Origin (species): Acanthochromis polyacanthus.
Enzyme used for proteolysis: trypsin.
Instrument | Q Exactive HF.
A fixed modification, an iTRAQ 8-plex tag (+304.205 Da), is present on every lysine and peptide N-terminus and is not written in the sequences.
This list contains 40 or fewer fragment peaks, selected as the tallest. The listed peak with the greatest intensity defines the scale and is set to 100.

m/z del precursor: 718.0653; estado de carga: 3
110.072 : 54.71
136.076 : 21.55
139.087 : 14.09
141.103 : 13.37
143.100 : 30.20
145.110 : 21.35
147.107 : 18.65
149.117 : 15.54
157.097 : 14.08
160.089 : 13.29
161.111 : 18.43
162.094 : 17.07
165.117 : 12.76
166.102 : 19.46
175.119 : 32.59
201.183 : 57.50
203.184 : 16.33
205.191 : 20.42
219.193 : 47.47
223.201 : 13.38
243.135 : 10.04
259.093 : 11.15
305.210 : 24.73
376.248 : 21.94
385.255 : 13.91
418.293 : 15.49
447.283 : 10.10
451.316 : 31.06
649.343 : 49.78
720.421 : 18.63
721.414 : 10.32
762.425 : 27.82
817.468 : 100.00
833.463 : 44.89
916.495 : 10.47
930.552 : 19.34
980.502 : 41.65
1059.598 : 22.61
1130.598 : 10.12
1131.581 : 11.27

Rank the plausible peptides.
AASDIAM(+15.99)IELPPTHPIR (99%)

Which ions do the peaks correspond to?
175.12 y1 | 385.26 y3 | 720.42 y6 | 817.47 y7 | 930.55 y8 | 1059.60 y9 | 376.25 b1 | 447.28 b2 | 649.34 b4 | 762.43 b5 | 833.46 b6 | 980.50 b7 | 243.14 IE internal | 110.07 H immonium | 305.21 tag ion

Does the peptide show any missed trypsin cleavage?
No site was missed.

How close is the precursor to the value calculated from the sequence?
The error is +3.5 ppm relative to the theoretical m/z of 718.0628.

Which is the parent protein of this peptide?
14-3-3 domain-containing protein (A0A3Q1GV71), residues 33 to 49.